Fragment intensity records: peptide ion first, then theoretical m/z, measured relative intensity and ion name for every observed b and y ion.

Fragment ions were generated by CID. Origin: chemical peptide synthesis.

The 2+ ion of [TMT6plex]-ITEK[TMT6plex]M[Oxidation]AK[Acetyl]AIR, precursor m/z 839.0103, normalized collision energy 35
```text
	288.203 | 5 y2+
	343.254 | 42 b1+
	359.240 | 20 y3+
	374.213 | 1 y6++
	444.302 | 16 b2+
	529.346 | 100 y4+
	539.323 | 6 b5++
	552.842 | 38 y7++
	573.345 | 52 b3+
	574.841 | 8 b6++
	600.383 | 31 y5+
	617.363 | 8 y8++
	659.894 | 16 b7++
	667.887 | 36 y9++
	695.412 | 36 b8++
	747.418 | 15 y6+
	751.954 | 47 b9++
	930.602 | 28 b4+
	1077.638 | 7 b5+
	1104.676 | 28 y7+
	1148.675 | 9 b6+
	1233.719 | 6 y8+
	1318.781 | 15 b7+
	1334.766 | 37 y9+
	1389.818 | 9 b8+
	1502.902 | 45 b9+
```

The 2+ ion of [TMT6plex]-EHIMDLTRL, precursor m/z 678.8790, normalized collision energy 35
```text
	288.203 | 1 y2+
	359.213 | 17 b1+
	389.251 | 18 y3+
	428.215 | 20 b5++
	484.757 | 4 b6++
	496.272 | 19 b2+
	499.776 | 4 y8++
	502.335 | 86 y4+
	535.281 | 5 b7++
	609.356 | 17 b3+
	613.332 | 30 b8++
	617.362 | 6 y5+
	740.396 | 11 b4+
	748.402 | 16 y6+
	855.423 | 100 b5+
	861.486 | 12 y7+
	968.507 | 7 b6+
	998.545 | 24 y8+
	1069.555 | 3 b7+
```

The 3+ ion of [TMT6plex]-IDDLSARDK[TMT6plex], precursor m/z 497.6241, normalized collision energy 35
```text
	343.254 | 2 b1+
	359.724 | 2 y4++
	376.276 | 10 y1+
	403.240 | 2 y5++
	458.281 | 13 b2+
	459.782 | 100 y6++
	491.303 | 15 y2+
	500.785 | 2 b7++
	517.296 | 19 y7++
	558.298 | 6 b8++
	573.308 | 58 b3+
	574.809 | 20 y8++
	647.404 | 1 y3+
	686.392 | 4 b4+
	773.424 | 3 b5+
	844.461 | 1 b6+
```

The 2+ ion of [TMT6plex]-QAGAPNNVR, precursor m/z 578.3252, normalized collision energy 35
```text
	175.119 | 11 y1+
	274.187 | 3 y2+
	300.167 | 2 y5++
	335.685 | 2 y6++
	358.229 | 33 b1+
	364.196 | 8 y7++
	388.230 | 4 y3+
	399.714 | 3 y8++
	429.266 | 19 b2+
	486.287 | 15 b3+
	502.273 | 4 y4+
	557.324 | 100 b4+
	599.326 | 19 y5+
	654.377 | 2 b5+
	670.363 | 7 y6+
	727.385 | 35 y7+
	768.420 | 11 b6+
	798.422 | 57 y8+
	882.463 | 19 b7+
	981.531 | 20 b8+
```

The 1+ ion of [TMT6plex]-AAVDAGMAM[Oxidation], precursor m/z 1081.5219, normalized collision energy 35
```text
	372.244 | 7 b2+
	471.313 | 12 b3+
	586.340 | 66 b4+
	657.377 | 19 b5+
	714.398 | 19 b6+
	781.322 | 3 y8+
	845.439 | 56 b7+
	916.476 | 100 b8+
```

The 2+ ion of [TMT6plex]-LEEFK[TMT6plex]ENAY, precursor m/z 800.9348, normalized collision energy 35
```text
	343.254 | 12 b1+
	472.297 | 20 b2+
	553.337 | 23 b5++
	601.339 | 23 b3+
	617.858 | 30 b6++
	674.879 | 100 b7++
	710.398 | 96 b8++
	748.408 | 9 b4+
	853.462 | 11 y5+
	1000.530 | 23 y6+
	1105.666 | 2 b5+
	1129.573 | 18 y7+
	1234.708 | 3 b6+
	1258.615 | 20 y8+
```

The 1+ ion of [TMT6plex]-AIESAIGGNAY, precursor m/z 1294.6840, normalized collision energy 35
```text
	414.291 | 16 b2+
	481.204 | 3 y5+
	543.334 | 44 b3+
	594.288 | 3 y6+
	630.366 | 46 b4+
	701.403 | 100 b5+
	752.357 | 1 y8+
	814.487 | 91 b6+
	871.509 | 31 b7+
	928.530 | 24 b8+
	1042.573 | 43 b9+
	1113.610 | 47 b10+
```

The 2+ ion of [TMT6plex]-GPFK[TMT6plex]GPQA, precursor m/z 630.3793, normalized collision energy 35
```text
	287.192 | 13 b1+
	315.166 | 4 y3+
	372.188 | 3 y4+
	384.244 | 3 b2+
	444.789 | 44 b4++
	473.300 | 24 b5++
	487.287 | 15 y7++
	521.826 | 13 b6++
	531.313 | 15 b3+
	585.855 | 100 b7++
	729.446 | 15 y5+
	876.514 | 2 y6+
	888.571 | 8 b4+
	945.592 | 12 b5+
	973.567 | 24 y7+
	1042.645 | 2 b6+
```

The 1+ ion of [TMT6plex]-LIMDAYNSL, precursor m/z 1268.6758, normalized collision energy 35
```text
	456.338 | 13 b2+
	587.379 | 14 b3+
	702.406 | 100 b4+
	773.443 | 49 b5+
	926.429 | 2 y8+
	936.506 | 58 b6+
	1050.549 | 61 b7+
	1137.581 | 54 b8+
```

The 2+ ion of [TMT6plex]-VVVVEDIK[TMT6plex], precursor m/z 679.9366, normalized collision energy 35
```text
	329.239 | 31 b1+
	376.276 | 20 y1+
	428.307 | 36 b2+
	489.360 | 100 y2+
	527.375 | 35 b3+
	604.387 | 22 y3+
	626.444 | 23 b4+
	733.429 | 23 y4+
	755.486 | 19 b5+
	832.498 | 38 y5+
	870.513 | 91 b6+
	931.566 | 32 y6+
	983.597 | 9 b7+
	1030.635 | 42 y7+
```

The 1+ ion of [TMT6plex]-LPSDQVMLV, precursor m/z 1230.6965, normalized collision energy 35
```text
	343.254 | 1 b1+
	527.339 | 8 b3+
	642.366 | 73 b4+
	770.425 | 27 b5+
	869.493 | 43 b6+
	888.450 | 30 y8+
	1000.534 | 68 b7+
	1113.618 | 100 b8+
```